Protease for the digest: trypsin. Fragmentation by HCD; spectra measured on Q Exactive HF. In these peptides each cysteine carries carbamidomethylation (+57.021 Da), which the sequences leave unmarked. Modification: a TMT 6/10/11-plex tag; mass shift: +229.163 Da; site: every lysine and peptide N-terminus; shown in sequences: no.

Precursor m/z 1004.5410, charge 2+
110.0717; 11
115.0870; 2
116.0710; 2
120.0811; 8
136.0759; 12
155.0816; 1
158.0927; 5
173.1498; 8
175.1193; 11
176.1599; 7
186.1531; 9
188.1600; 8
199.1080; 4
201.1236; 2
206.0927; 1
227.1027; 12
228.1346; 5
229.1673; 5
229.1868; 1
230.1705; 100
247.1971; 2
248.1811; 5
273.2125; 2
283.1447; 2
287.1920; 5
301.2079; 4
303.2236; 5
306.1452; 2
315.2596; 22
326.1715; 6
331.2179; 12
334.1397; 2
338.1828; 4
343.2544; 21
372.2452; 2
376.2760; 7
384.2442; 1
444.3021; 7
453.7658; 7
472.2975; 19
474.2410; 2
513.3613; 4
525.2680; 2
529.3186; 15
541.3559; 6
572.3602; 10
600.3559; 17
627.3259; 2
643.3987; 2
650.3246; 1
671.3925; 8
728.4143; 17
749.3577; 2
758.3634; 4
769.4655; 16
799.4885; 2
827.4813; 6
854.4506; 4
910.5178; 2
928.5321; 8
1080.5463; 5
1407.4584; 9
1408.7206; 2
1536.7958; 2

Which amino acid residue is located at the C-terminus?
Arginine (R).

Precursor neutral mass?
2007.067 Da, where the mass equals 2 times (m/z − 1.00728).

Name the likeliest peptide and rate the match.
IEGAAGVTPEVQAAFYR, 0.99

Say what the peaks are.
120.0811 is imm. F, 136.0759 is imm. Y, 158.0927 is y1-NH3, 175.1193 is y1, 228.1346 is int. AGV, 230.1705 is intact tag, 315.2596 is a1, 326.1715 is int. PEV, 338.1828 is y2, 343.2544 is b1, 444.3021 is a2, 472.2975 is b2, 525.2680 is int. PEVQA, 529.3186 is b3, 572.3602 is a4, 600.3559 is b4, 627.3259 is y5, 643.3987 is a5, 671.3925 is b5, 728.4143 is b6, 799.4885 is a7, 827.4813 is b7, 854.4506 is y7, 910.5178 is b8-H2O, 928.5321 is b8, 1080.5463 is y9, 1408.7206 is y13

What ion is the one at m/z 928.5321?
The ion b8 gives the peak at m/z 928.5321; it corresponds to the first 8 residues (IEGAAGVT), charge 1+.

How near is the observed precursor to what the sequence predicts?
The error is +2.3 ppm, given a calculated m/z of 1004.5387.